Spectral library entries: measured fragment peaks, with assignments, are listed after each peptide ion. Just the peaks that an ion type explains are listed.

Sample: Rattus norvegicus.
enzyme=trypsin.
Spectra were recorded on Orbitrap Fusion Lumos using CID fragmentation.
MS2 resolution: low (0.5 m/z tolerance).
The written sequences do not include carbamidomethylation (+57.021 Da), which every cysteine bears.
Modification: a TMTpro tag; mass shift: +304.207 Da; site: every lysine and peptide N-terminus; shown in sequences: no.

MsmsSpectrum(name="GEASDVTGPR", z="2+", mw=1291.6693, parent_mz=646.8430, data=[(312.25,5.3,"y3-NH3"),(362.27,3.0,"b1"),(413.24,4.7,"y4-NH3"),(491.31,10.6,"b2"),(492.40,3.4,"b2 isotope"),(529.40,100.0,"y5"),(530.35,16.0,"y5 isotope"),(562.33,5.5,"b3"),(631.47,4.9,"b4-H2O"),(637.92,21.0,"prec-H2O++"),(731.40,2.9,"y7"),(764.43,87.7,"b5"),(765.42,14.4,"b5 isotope"),(802.45,14.3,"y8"),(803.39,2.8,"y8 isotope"),(863.51,11.7,"b6"),(931.45,3.7,"y9"),(964.54,12.1,"b7"),(1021.56,8.1,"b8"),(1118.51,3.3,"b9")])
Match probability: 99%

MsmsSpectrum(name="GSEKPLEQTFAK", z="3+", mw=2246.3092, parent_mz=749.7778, data=[(451.38,53.5,"y1"),(522.41,57.8,"y2"),(578.34,14.5,"b3"),(611.04,41.9,"b6++"),(669.45,42.8,"y3"),(675.57,100.0,"b7++"),(739.64,49.9,"b8++"),(743.88,19.7,"prec-H2O+++"),(770.47,33.6,"y4"),(781.12,26.9,"b9-H2O++"),(790.14,58.5,"b9++"),(835.50,16.6,"y9++"),(854.68,38.6,"b10-H2O++"),(863.39,32.9,"b10++"),(898.76,97.4,"y5 or b11++"),(1009.65,46.2,"y6-H2O"),(1027.60,18.8,"y6"),(1237.73,27.8,"y8"),(1238.70,14.3,"y8 isotope")])
Match probability: 99%

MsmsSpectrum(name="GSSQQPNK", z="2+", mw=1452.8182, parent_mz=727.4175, data=[(449.31,5.6,"b2"),(451.39,19.3,"y1"),(646.42,4.7,"b4-H2O"),(662.47,100.0,"y3"),(663.41,15.4,"y3 isotope"),(664.40,21.3,"b4"),(718.75,44.4,"prec-H2O++"),(764.47,7.9,"a5"),(772.55,5.7,"y4-H2O"),(773.52,12.9,"y4-NH3"),(790.50,5.8,"y4"),(792.44,76.5,"b5"),(793.45,15.2,"b5 isotope"),(1003.53,12.9,"b7"),(1004.50,4.2,"b7 isotope"),(1005.55,8.9,"y6"),(1092.60,4.5,"y7")])
Match probability: 99%